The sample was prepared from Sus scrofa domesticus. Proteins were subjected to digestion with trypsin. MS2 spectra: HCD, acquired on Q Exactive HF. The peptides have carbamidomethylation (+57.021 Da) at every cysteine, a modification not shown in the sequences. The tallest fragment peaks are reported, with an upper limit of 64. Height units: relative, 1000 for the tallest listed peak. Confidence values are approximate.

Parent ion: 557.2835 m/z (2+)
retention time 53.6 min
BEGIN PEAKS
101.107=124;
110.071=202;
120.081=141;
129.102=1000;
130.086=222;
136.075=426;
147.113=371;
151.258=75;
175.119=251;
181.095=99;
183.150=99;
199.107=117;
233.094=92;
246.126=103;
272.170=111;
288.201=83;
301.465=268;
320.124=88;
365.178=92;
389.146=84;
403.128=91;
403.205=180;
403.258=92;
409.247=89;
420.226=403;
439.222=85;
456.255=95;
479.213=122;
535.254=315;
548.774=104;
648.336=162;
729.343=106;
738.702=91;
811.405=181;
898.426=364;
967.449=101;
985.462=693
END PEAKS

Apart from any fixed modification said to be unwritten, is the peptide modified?
No modifications to list.

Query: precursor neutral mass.
1112.552 Da, where the mass equals 2 times (m/z − 1.00728).

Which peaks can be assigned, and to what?
101.11: a1, 129.10: y1-H2O, 130.09: y1-NH3, 136.08: Y immonium, 147.11: y1, 199.11: b2-NH3, 389.15: int(LDC), 403.21: y3-NH3, 420.23: y3, 479.21: int(SYLD), 535.25: y4, 548.77: precursor-NH3++, 648.34: y5, 811.41: y6, 898.43: y7, 967.45: b8, 985.46: y8

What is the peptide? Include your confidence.
KSSYLDCIK
Reliability: confident

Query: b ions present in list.
b8.

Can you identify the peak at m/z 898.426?
mz=898.426; ion=y7; description=the last 7 residues (SYLDCIK), charge 1+